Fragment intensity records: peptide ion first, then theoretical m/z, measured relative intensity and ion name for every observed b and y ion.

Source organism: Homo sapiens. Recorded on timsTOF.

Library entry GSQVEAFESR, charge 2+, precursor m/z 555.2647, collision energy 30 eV
* 262.15|22 <y2>
* 273.12|12 <b3>
* 372.19|15 <b4>
* 391.19|11 <y3>
* 501.23|21 <b5>
* 538.26|23 <y4>
* 572.27|19 <b6>
* 609.30|48 <y5>
* 719.34|25 <b7>
* 738.34|100 <y6>
* 837.41|71 <y7>
* 965.47|12 <y8>

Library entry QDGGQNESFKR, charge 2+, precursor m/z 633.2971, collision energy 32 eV
* 486.19|91 <b5>
* 537.31|100 <y4>
* 666.36|74 <y5>
* 780.40|32 <y6>
* 908.46|36 <y7>
* 963.38|87 <b9>
* 965.48|42 <y8>
* 1022.50|68 <y9>

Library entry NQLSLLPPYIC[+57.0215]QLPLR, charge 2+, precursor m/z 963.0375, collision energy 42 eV
* 243.11|13 <b2>
* 356.19|14 <b3>
* 385.26|12 <y3>
* 443.22|40 <b4>
* 498.34|27 <y4>
* 556.31|32 <b5>
* 626.40|8 <y5>
* 669.39|79 <b6>
* 766.45|12 <b7>
* 786.43|7 <y6>
* 863.50|12 <b8>
* 899.51|9 <y7>
* 1139.65|11 <b10>
* 1159.63|5 <y9>
* 1256.68|100 <y10>
* 1369.77|11 <y11>
* 1540.82|11 <b13>
* 1569.88|16 <y13>

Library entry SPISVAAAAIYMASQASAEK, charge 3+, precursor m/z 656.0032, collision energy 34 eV
* 385.21|89 <b4>
* 505.26|49 <y5>
* 626.35|40 <b7>
* 633.32|100 <y6>
* 697.39|26 <b8>
* 720.35|40 <y7>
* 768.43|23 <b9>
* 791.39|16 <y8>
* 791.40|37 <y16++>
* 881.51|42 <b10>
* 922.43|25 <y9>
* 1044.57|23 <b11>
* 1085.49|18 <y10>

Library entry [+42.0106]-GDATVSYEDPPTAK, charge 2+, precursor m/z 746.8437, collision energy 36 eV
* 286.10|100 <b3>
* 387.15|89 <b4>
* 416.25|74 <y4>
* 486.22|42 <b5>
* 513.30|54 <y5>
* 628.33|58 <y6>
* 757.37|89 <y7>
* 920.44|52 <y8>
* 1007.47|70 <y9>
* 1106.54|60 <y10>
* 1278.62|100 <y12>

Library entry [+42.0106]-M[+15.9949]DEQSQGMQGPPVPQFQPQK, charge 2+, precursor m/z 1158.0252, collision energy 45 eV
* 372.22|100 <y3>
* 562.18|25 <b4>
* 834.29|29 <b7>
* 872.46|41 <y7>
* 965.33|20 <b8>
* 1222.66|26 <y11>
* 1443.59|16 <b13>

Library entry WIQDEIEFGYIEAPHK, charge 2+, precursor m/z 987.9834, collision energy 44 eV
* 284.17|37 <y2>
* 300.17|50 <b2>
* 381.22|100 <y3>
* 428.23|43 <b3>
* 452.26|59 <y4>
* 543.26|37 <b4>
* 581.30|53 <y5>
* 672.30|31 <b5>
* 694.39|23 <y6>
* 785.38|35 <b6>
* 857.45|23 <y7>
* 914.43|31 <b7>
* 914.47|38 <y8>
* 1061.49|49 <b8>
* 1061.54|26 <y9>
* 1118.52|39 <b9>
* 1190.58|80 <y10>
* 1303.67|34 <y11>
* 1547.74|23 <y13>
* 1594.74|28 <b13>
* 1675.80|25 <y14>

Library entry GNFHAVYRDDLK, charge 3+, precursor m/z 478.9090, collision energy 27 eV
* 260.20|25 <y2>
* 319.14|5 <b3>
* 375.22|5 <y3>
* 405.21|7 <y6++>
* 454.75|5 <y7++>
* 456.20|12 <b4>
* 473.24|18 <b8++>
* 490.25|5 <y4>
* 490.26|19 <y8++>
* 527.24|16 <b5>
* 530.75|5 <b9++>
* 558.79|29 <y9++>
* 588.27|100 <b10++>
* 626.30|8 <b6>
* 632.33|27 <y10++>
* 644.81|11 <b11++>
* 646.35|1 <y5>
* 689.35|4 <y11++>
* 789.37|3 <b7>
* 809.42|6 <y6>
* 908.48|3 <y7>
* 945.47|1 <b8>
* 979.52|20 <y8>
* 1116.58|2 <y9>
* 1175.52|2 <b10>

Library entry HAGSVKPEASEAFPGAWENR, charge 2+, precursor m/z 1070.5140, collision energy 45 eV
* 580.32|46 <b6>
* 604.28|100 <y4>
* 677.37|55 <b7>
* 829.40|71 <y7>
* 1334.61|39 <y12>